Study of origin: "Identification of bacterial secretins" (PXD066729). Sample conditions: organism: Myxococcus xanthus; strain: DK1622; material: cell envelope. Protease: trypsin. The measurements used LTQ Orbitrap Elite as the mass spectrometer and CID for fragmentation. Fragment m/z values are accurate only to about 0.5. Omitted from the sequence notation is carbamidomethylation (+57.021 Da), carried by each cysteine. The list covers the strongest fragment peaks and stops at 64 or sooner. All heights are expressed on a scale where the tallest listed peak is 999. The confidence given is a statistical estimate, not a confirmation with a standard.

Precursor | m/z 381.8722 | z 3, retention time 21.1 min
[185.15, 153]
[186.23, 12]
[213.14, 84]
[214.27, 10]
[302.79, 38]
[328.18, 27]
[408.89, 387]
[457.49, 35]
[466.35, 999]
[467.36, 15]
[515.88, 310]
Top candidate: IVVGPEESGTR [90%]
Mods: none
Molecular formula: C48H82N14O18
Precursor error: +1.4 ppm
Matched intensity: 76%
Backbone bonds with an ion: 2 of 10
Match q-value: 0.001
Observed mass: 1142.595 Da
Residues the ladder does not order: V3-R11
Peaks accounted for:
[185.15, 153] (a2)
[186.23, 12] (n/a)
[213.14, 84] (b2)
[214.27, 10] (n/a)
[302.79, 38] (n/a)
[328.18, 27] (n/a)
[408.89, 387] (n/a)
[457.49, 35] (y9-H2O^2)
[466.35, 999] (y9^2 or b5)
[467.36, 15] (n/a)
[515.88, 310] (y10^2)